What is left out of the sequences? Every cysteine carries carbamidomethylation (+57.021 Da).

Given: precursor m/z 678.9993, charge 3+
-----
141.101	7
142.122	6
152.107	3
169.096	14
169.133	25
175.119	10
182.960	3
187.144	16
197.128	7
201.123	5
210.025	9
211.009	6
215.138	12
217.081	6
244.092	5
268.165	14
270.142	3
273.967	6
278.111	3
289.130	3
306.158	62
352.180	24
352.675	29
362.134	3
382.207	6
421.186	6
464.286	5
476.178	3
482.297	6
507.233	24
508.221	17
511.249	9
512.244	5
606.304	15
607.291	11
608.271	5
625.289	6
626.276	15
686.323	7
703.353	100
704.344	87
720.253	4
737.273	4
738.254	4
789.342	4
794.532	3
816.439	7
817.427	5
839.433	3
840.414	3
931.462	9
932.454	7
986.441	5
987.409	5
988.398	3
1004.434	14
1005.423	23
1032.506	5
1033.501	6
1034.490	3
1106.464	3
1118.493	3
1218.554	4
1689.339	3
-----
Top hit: LTPAVNENYTDIPVSN(+0.98)MR (confidence 99%)
Elemental formula: C87H139N23O31S
Precursor mass error: +1.6 ppm
Explained intensity: 49%
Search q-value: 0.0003
Neutral mass: 2033.976 Da
Residues whose order the peaks leave open: L1-T2, P3-V5, N6-N8
Matched peaks:
-----
141.101	7 [PA-CO internal]
142.122	6 [none]
152.107	3 [none]
169.096	14 [PA internal]
169.133	25 [none]
175.119	10 [y1]
182.960	3 [none]
187.144	16 [a2]
197.128	7 [b2-H2O]
201.123	5 [none]
210.025	9 [none]
211.009	6 [none]
215.138	12 [b2]
217.081	6 [TD internal]
244.092	5 [NE internal]
268.165	14 [PAV internal]
270.142	3 [none]
273.967	6 [none]
278.111	3 [none]
289.130	3 [y2-NH3]
306.158	62 [y2]
352.180	24 [none]
352.675	29 [y6(2+)]
362.134	3 [none]
382.207	6 [PAVN internal]
421.186	6 [y3]
464.286	5 [b5-H2O]
476.178	3 [none]
482.297	6 [b5]
507.233	24 [none]
508.221	17 [y4]
511.249	9 [PAVNE internal]
512.244	5 [none]
606.304	15 [none]
607.291	11 [y5]
608.271	5 [none]
625.289	6 [none]
626.276	15 [none]
686.323	7 [y6-H2O]
703.353	100 [none]
704.344	87 [y6]
720.253	4 [none]
737.273	4 [none]
738.254	4 [none]
789.342	4 [none]
794.532	3 [none]
816.439	7 [none]
817.427	5 [y7]
839.433	3 [b8]
840.414	3 [none]
931.462	9 [none]
932.454	7 [y8]
986.441	5 [none]
987.409	5 [none]
988.398	3 [none]
1004.434	14 [none]
1005.423	23 [none]
1032.506	5 [none]
1033.501	6 [y9]
1034.490	3 [none]
1106.464	3 [none]
1118.493	3 [none]
1218.554	4 [b11]
1689.339	3 [none]
-----

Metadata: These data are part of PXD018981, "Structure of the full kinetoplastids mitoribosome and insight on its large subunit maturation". The study covers Leishmania tarentolae and Trypanosoma cruzi cruzi. Peptides were produced with trypsin as the protease. Tandem mass spectra were obtained on Q Exactive.